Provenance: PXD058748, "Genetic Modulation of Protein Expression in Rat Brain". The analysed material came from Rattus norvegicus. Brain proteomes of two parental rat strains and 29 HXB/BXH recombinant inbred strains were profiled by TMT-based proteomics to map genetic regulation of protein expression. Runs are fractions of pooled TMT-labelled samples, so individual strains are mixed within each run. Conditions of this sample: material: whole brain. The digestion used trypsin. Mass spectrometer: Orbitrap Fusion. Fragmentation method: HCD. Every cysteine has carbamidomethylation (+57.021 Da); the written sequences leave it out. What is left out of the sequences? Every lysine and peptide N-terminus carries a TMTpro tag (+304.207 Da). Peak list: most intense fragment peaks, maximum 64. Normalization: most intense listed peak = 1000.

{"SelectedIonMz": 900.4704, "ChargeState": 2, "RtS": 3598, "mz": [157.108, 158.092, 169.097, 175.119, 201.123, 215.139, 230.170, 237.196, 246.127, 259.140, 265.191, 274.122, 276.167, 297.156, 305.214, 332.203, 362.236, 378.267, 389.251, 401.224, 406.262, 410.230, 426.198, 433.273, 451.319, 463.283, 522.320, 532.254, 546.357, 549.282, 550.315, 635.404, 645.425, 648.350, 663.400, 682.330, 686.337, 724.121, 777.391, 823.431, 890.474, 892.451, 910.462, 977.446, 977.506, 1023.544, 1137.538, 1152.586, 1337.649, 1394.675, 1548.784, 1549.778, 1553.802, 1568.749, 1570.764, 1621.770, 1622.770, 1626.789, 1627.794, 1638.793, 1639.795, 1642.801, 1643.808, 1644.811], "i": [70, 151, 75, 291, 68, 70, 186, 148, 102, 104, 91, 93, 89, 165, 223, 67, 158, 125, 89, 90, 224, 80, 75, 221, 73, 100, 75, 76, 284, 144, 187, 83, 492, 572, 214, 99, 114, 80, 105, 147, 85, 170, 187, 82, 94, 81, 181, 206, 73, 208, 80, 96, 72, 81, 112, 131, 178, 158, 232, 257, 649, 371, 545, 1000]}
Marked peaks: 648.350 is y5, 175.119 is y1, 406.262 is b1, 305.214 is intact tag, 663.400 is b4, 1394.675 is y12, 1152.586 is b8, 910.462 is b6, 550.315 is b3, 1137.538 is y9, 892.451 is b6-H2O, 158.092 is y1-NH3, 823.431 is b5, 549.282 is y4, 378.267 is a1, 777.391 is y6, 259.140 is y2-NH3, 463.283 is b2, 977.506 is y8, 276.167 is y2, 389.251 is y3, 890.474 is y7, 635.404 is a4, 1023.544 is b7, 532.254 is y4-NH3, 522.320 is a3, 1337.649 is y11, 157.108 is y1-H2O
Suggested sequence: TGSLCSLEVCITR
How sure: 0.99
Not ruled out: none in contention
Monoisotopic mass: 1798.9242 Da
Precursor mass error: +1.1 ppm
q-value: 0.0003
From protein: Trafficking protein particle complex subunit 10 (Trappc10, F1MAQ4)
Location: 1076-1088
Precursor neutral mass: 1798.926 Da
Residues the ladder does not order: none